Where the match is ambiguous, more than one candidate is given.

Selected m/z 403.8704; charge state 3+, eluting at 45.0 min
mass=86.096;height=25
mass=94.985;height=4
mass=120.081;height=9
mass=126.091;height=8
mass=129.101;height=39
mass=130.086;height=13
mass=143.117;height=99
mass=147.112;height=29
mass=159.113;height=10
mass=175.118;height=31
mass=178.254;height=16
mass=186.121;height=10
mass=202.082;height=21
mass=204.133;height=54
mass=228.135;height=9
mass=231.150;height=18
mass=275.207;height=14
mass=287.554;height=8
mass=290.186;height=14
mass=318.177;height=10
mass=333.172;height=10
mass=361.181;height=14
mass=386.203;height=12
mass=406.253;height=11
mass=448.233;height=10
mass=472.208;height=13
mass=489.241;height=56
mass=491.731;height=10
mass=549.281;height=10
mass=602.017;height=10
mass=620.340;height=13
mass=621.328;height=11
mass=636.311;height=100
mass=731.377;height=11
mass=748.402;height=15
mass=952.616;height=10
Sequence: INSM[Oxidation]QDVMKK
Conf.: 0.99
Calculated mass: 1208.5893 Da; Mass error: +0.0 ppm; Neutral mass: 1208.589 Da; Order not shown by the fragments: I1-N2, S3-M4, D6-V7
Ions assigned:
mass=86.096;height=25 (imm(L/I))
mass=94.985;height=4 (unassigned)
mass=120.081;height=9 (unassigned)
mass=126.091;height=8 (unassigned)
mass=129.101;height=39 (y1-H2O)
mass=130.086;height=13 (y1-NH3)
mass=143.117;height=99 (unassigned)
mass=147.112;height=29 (y1)
mass=159.113;height=10 (unassigned)
mass=175.118;height=31 (unassigned)
mass=178.254;height=16 (unassigned)
mass=186.121;height=10 (unassigned)
mass=202.082;height=21 (unassigned)
mass=204.133;height=54 (unassigned)
mass=228.135;height=9 (b2)
mass=231.150;height=18 (unassigned)
mass=275.207;height=14 (y2)
mass=287.554;height=8 (unassigned)
mass=290.186;height=14 (unassigned)
mass=318.177;height=10 (unassigned)
mass=333.172;height=10 (unassigned)
mass=361.181;height=14 (unassigned)
mass=386.203;height=12 (unassigned)
mass=406.253;height=11 (y3)
mass=448.233;height=10 (unassigned)
mass=472.208;height=13 (unassigned)
mass=489.241;height=56 (unassigned)
mass=491.731;height=10 (y8++)
mass=549.281;height=10 (unassigned)
mass=602.017;height=10 (unassigned)
mass=620.340;height=13 (y5)
mass=621.328;height=11 (unassigned)
mass=636.311;height=100 (unassigned)
mass=731.377;height=11 (y6-NH3)
mass=748.402;height=15 (y6)
mass=952.616;height=10 (unassigned)

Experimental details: Experimental condition: organism: Saccharomyces cerevisiae. Digestion protease: trypsin. Precursor fragmentation: HCD.